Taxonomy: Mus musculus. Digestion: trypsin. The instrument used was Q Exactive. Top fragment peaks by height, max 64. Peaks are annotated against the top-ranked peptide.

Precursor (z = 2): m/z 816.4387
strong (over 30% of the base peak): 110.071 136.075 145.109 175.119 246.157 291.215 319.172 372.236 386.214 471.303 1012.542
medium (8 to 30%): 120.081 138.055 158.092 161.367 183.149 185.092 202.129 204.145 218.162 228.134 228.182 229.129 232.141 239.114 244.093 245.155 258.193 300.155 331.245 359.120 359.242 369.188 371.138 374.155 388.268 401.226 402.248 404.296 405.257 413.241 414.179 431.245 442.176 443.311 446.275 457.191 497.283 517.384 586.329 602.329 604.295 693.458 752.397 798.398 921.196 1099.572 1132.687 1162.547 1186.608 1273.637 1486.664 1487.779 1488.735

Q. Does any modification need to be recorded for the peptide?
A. Yes, the peptide is modified: an iTRAQ 4-plex tag on the N-terminus.

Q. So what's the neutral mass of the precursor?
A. Result 1630.863 Da; calc: (m/z − 1.00728) × 2.

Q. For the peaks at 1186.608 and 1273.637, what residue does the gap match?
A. Observed 87.029, residue mass 87.032, matched to serine (S).

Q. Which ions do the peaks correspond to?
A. 175.12 -> y1 +R | 232.14 -> y2 +G | 386.21 -> y4 +PG | 586.33 -> y6 +SL | 1012.54 -> y10 | 1099.57 -> y11 +S | 1186.61 -> y12 +S | 1273.64 -> y13 +S | 246.16 -> b1 +[iTRAQ4plex]-T | 359.24 -> b2 +I | 446.28 -> b3 +S | 158.09 -> y1-NH3 | 369.19 -> y4-NH3 | 602.33 -> b5-H2O | 218.16 -> a1 | 331.25 -> a2 | 145.11 -> whole tag

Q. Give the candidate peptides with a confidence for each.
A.
1. [iTRAQ4plex]-TISSSPSIESLPGGR (0.99)

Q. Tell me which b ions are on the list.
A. b1, b2 and b3.

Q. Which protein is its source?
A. TBC1 domain family member 5 (Tbc1d5, Q80XQ2), residues 559 to 573.

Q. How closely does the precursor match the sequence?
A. Theoretical m/z 816.4397; mass error -1.2 ppm.